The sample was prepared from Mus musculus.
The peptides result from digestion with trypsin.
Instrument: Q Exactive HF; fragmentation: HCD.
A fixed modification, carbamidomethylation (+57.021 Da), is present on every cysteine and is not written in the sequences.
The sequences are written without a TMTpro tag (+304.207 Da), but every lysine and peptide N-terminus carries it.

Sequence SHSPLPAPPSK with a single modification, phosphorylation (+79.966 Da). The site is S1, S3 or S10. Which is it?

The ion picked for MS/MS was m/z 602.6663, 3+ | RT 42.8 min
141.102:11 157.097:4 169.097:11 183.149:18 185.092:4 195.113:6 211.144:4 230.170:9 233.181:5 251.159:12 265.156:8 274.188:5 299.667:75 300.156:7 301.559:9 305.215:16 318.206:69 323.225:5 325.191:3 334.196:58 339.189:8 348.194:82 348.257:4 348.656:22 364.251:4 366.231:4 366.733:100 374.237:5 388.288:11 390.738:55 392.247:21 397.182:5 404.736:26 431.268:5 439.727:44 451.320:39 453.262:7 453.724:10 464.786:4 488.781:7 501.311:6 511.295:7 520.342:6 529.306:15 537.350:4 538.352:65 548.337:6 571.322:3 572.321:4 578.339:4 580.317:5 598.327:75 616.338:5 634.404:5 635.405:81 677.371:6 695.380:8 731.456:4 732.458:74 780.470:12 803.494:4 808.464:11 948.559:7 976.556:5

Ion(s) b2++ at 265.156, b1 at 392.247 and b2 at 529.306: match for S3, no match for S1. Supporting ion data: y4++ at 366.733, y3 at 635.405 and y4 at 732.458. Fit: S3, not S10. With the modification at S3, the peptide reads SHS(ph)PLPAPPSK.

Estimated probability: 99%
Fragment ions: {"y1": 451.320, "y2": 538.352, "y3": 635.405, "y3++": 318.206, "y4": 732.458, "y4++": 366.733, "y5": 803.494, "b1": 392.247, "b2": 529.306, "b2++": 265.156, "b3++": 348.656, "b4++": 397.182, "b5++": 453.724, "y2-H2O": 520.342, "b2-H2O": 511.295, "b3-H3PO4": 598.327, "b3-H3PO4++": 299.667, "b4-H3PO4": 695.380, "b4-H3PO4++": 348.194, "b5-H3PO4": 808.464, "b5-H3PO4++": 404.736, "b6-H3PO4++": 453.262, "b7-H3PO4": 976.556, "b7-H3PO4++": 488.781, "a1": 364.251, "a2": 501.311, "internal PA-CO": 141.102, "internal PS-CO": 157.097, "internal PA": 169.097, "internal PL-CO": 183.149, "internal PS": 185.092, "internal PP": 195.113, "internal PL": 211.144, "intact tag": 305.215}